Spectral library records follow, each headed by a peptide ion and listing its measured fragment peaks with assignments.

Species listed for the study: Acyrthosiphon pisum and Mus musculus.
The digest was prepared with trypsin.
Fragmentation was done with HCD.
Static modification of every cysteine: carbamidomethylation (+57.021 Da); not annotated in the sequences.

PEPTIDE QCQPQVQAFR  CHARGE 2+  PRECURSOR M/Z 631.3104
110.071(67)  127.125(77)  128.134(102)  129.066(88)  129.131(121)  129.138(125)  144.078(68)  175.119(452) [y1]
178.053(193)  187.108(74)  203.066(262)  205.035(81)  210.025(151)  221.077(67)  226.118(74)  229.168(161)
257.163(151)  259.140(80)  271.086(74) [b2-H2O]  272.070(74) [b2-NH3]  276.166(66)  289.096(68) [b2]  290.098(138)  324.192(92)
328.236(275)  356.231(155)  358.209(125)  521.283(85) [y4]  542.330(68)  571.357(91)  587.364(109)  597.337(119)
613.380(119)  614.364(1000)  620.352(95) [y5]  622.303(68) [parent-H2O^2+]  748.409(72) [y6]  845.462(641) [y7]  956.495(71) [y8-NH3]  973.521(131) [y8]
Conf.: almost certain, 99%

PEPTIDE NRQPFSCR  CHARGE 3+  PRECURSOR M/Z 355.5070
110.071(875)  120.081(104) [immonium F]  126.128(251)  127.125(248)  127.131(677)  128.128(917)  129.102(375)  136.076(345)
144.048(82)  166.061(126)  175.119(308) [y1]  196.606(261)  209.098(181)  217.134(102)  226.124(131)  234.124(96)
236.637(296)  248.070(92)  248.151(102)  251.150(177)  254.125(216) [b2-NH3]  266.161(181)  271.151(447) [b2]  285.010(116)
288.178(104)  305.214(241)  317.530(106)  318.123(108) [y2-NH3]  335.150(134) [y2]  371.215(175) [a3]  376.251(115)  382.183(113) [b3-NH3]
399.210(907) [b3]  422.182(1000) [y3]  451.320(561)  475.791(80)  569.250(352) [y4]  614.383(217)  666.302(89) [y5]  685.420(442)
Conf.: almost certain, 99%

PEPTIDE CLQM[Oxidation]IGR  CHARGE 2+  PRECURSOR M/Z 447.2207
110.071(180)  126.128(137)  127.125(234)  127.131(327)  128.128(278)  129.102(110)  133.043(333) [a1]  134.148(234)
149.045(187)  155.118(107)  158.092(91) [y1-NH3]  161.038(105)  167.055(155)  175.119(217) [y1]  178.053(127)  201.106(89)
203.121(175)  210.025(108)  225.043(98)  229.101(196)  232.140(197) [y2]  246.127(1000) [a2]  274.122(107) [b2]  343.014(252)
345.224(149) [y3]  359.029(322)  361.025(886)  411.177(106)  428.261(257) [y4-CH4SO]  451.320(105)  492.260(162) [y4]  538.309(104)
539.293(277)  556.320(747) [y5-CH4SO]  584.315(156)  603.292(96) [y5-NH3]  620.318(300) [y5]  663.324(220)  669.404(183) [y6-CH4SO]  744.344(114)
Conf.: almost certain, 99%

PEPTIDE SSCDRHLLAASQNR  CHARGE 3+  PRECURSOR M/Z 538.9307
110.071(156) [immonium H]  115.021(59)  126.128(44)  127.125(57)  128.134(74)  129.102(53)  129.132(101)  134.148(37)
135.011(100)  136.076(52)  144.048(406)  160.043(180)  162.058(41)  175.119(86) [y1]  178.053(1000)  205.035(39)
210.025(421)  212.021(35)  221.030(99)  284.139(104)  299.062(46)  300.062(55)  301.059(54)  305.215(70)
312.039(483)  323.225(70)  328.034(69)  337.071(60)  358.151(80)  372.149(63) [b6^2+]  414.694(38)  418.034(51)
428.690(49) [b7^2+]  504.253(41) [y4]  522.041(37)  575.289(59) [y5]  606.230(51) [b5]  646.326(159) [y6]  743.288(123) [b6]  759.409(102) [y7]
Conf.: almost certain, 99%